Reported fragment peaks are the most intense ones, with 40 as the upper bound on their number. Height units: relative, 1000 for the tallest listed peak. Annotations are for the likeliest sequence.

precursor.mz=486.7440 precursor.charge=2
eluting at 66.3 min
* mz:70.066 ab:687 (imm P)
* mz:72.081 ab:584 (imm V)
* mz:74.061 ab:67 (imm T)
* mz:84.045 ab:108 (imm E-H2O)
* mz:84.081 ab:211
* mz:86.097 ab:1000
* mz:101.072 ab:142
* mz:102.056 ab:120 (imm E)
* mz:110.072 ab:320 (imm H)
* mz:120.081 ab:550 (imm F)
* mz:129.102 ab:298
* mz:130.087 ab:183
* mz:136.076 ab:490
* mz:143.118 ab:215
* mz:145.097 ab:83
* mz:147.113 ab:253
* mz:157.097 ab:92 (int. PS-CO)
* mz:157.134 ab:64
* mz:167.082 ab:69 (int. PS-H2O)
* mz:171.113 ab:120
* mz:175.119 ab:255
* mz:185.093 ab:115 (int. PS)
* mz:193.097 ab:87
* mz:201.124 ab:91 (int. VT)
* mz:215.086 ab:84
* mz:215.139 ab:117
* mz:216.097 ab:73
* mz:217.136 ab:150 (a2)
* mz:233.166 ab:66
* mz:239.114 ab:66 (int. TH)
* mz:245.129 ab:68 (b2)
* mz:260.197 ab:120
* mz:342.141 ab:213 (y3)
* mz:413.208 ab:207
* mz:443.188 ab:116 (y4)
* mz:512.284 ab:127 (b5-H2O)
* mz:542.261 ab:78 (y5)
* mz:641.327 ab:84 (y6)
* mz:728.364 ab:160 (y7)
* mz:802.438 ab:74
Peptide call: FPSVVTHGE [highly likely, 95%]
Modified residues: none; Error: +2.3 ppm; Explained intensity: 48%; Bond coverage: 5 of 8; Neutral mass: 971.473 Da; Cleavage: one end was not made by the enzyme; Order not fixed by the main ion series: F1-P2, H7-E9

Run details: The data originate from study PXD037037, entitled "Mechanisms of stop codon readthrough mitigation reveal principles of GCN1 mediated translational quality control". Species in the dataset: Caenorhabditis elegans and Homo sapiens. Peptides were generated by digestion with trypsin. Spectra were acquired by HCD fragmentation; the instrument was Q Exactive HF.